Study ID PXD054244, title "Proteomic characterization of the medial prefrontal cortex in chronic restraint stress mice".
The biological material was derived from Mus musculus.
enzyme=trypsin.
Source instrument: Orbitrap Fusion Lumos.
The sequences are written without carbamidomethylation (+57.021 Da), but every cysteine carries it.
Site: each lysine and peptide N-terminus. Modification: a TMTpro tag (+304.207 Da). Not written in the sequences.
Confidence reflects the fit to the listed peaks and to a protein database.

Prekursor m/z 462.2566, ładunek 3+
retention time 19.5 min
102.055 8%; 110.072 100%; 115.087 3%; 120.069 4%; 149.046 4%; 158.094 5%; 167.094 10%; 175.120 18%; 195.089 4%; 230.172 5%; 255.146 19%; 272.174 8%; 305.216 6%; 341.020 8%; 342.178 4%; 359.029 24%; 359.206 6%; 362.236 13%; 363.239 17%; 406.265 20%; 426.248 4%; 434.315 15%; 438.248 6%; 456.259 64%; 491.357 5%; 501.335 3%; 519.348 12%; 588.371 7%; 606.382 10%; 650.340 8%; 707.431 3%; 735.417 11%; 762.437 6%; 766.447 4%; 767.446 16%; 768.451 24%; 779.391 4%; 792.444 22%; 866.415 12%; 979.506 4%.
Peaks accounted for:
175.120: y1
272.174: y2
359.206: y3
456.259: y4
650.340: y6
779.391: y7
866.415: y8
979.506: y9
406.265: b1
519.348: b2
606.382: b3
792.444: b5
158.094: y1-NH3
255.146: y2-NH3
342.178: y3-NH3
438.248: y4-H2O
501.335: b2-H2O
588.371: b3-H2O
491.357: a2
167.094: int. GH-CO
195.089: int. GH
102.055: imm(E)
110.072: imm(H)
305.216: whole tag
Match: TISEGHPSPR
Probability: 99%
Lower-ranked matches: -
Formula: C53[13C]7H98N16[15N]2O19
Calculated monoisotopic mass: 1383.7431 Da
Precursor error: +3.5 ppm
Share of listed intensity explained: 69%
Backbone bonds with an ion: 9 of 9
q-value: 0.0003
Protein: Arylsulfatase B (Arsb, P50429)
Position in protein: 380-389
Species: Mus musculus
Precursor neutral mass: 1383.748 Da